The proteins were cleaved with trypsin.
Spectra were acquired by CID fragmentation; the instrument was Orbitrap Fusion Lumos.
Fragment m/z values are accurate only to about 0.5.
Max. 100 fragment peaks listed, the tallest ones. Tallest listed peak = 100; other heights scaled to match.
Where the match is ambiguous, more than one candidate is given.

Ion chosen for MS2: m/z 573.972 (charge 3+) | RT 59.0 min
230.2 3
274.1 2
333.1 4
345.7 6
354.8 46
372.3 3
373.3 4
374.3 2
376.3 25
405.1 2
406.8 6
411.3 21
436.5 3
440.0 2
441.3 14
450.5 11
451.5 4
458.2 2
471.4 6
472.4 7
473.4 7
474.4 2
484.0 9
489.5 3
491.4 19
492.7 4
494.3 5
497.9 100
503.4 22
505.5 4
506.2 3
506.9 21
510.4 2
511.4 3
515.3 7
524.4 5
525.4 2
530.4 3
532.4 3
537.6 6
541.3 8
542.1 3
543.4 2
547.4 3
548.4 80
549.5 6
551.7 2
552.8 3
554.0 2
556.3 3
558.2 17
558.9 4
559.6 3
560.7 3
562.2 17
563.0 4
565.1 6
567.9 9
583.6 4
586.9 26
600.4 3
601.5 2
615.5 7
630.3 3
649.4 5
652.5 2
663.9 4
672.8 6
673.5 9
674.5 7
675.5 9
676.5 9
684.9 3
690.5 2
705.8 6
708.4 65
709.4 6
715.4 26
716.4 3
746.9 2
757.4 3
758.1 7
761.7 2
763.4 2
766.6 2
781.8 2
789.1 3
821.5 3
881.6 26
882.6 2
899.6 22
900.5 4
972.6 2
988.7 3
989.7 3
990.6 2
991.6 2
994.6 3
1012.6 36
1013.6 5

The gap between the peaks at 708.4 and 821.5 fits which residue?
Gap of 113.1 observed, consistent with residue mass 113.1 for leucine or isoleucine (L/I).

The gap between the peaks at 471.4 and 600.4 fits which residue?
A difference of 129.0 is observed; it matches glutamate (E), residue mass 129.0.

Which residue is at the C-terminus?
K (lysine).

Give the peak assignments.
354.8 (y4^2+); 376.3 (y1); 411.3 (y5^2+); 441.3 (b6-H2O^2+); 450.5 (b6^2+); 471.4 (b2); 491.4 (y2); 497.9 (b7-H2O^2+); 503.4 (y7^2+); 506.9 (b7^2+); 530.4 (y3-H2O); 548.4 (y3); 549.5 (y3 isotope); 586.9 (b8^2+); 600.4 (b3); 708.4 (y4); 709.4 (y4 isotope); 715.4 (b4); 716.4 (b4 isotope); 821.5 (y5); 881.6 (b6-H2O); 882.6 (b6-H2O isotope); 899.6 (b6); 900.5 (b6 isotope); 1012.6 (b7); 1013.6 (b7 isotope)

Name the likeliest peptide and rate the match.
(+229.16)-IQEDPSLC(+57.02)GDK(+229.16) (confident)

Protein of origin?
COMM domain-containing protein 9 (COMMD9, Q9P000), residues 153 to 163.

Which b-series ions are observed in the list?
b2, b3, b4, b6, b7 and b8.

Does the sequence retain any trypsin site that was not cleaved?
None were missed.